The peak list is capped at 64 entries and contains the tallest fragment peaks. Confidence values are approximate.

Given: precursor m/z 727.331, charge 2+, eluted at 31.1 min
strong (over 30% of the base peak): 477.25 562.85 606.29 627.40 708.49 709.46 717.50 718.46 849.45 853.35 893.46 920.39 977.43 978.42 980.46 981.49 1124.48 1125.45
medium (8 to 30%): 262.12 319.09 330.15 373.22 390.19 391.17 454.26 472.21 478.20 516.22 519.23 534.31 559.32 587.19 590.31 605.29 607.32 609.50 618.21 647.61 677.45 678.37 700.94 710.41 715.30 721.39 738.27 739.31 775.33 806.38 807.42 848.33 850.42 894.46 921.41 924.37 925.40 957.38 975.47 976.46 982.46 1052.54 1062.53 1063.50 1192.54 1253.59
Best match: SLEFGAQDSQESR (near certain)
Mods: none
Elemental formula: C59H92N18O25
Monoisotopic mass: 1452.6481 Da
Matched intensity: 55%
Cleavages seen: 10 of 12
Measured neutral mass: 1452.647 Da
Stretches of unproven order: S1-L2, S12-R13
Identified fragments: y9 = 977.43, y11²⁺ = 627.40, y7 = 849.45, y10 = 1124.48, y10²⁺ = 562.85, y5 = 606.29, b4 = 477.25, y10+i = 1125.45, y8 = 920.39, y9+i = 978.42, y3 = 391.17, b7-H2O = 715.30, b6-H2O = 587.19, y7+i = 850.42, b8 = 848.33, b4+i = 478.20, y6 = 721.39, b6 = 605.29, y4 = 519.23, b3 = 330.15, b10 = 1063.50, b11 = 1192.54, y2 = 262.12, y5+i = 607.32, y8+i = 921.41, b5-H2O = 516.22, y11 = 1253.59, y3-H2O = 373.22, b5 = 534.31

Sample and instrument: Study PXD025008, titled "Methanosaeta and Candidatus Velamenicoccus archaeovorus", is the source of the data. The sample: run type: fraction series; organism: Methanosaeta and Candidatus Velamenicoccus archaeovorus (enrichment culture); material: cells; medium: methanogenic medium with limonene as carbon source; extract: 10 000 S pellet (10kS cells); fraction: gel slice 01. Protein digestion was performed with trypsin. Mass spectrometer LTQ Orbitrap Velos, fragmentation CID. Expect fragment mass errors of up to 0.5 m/z.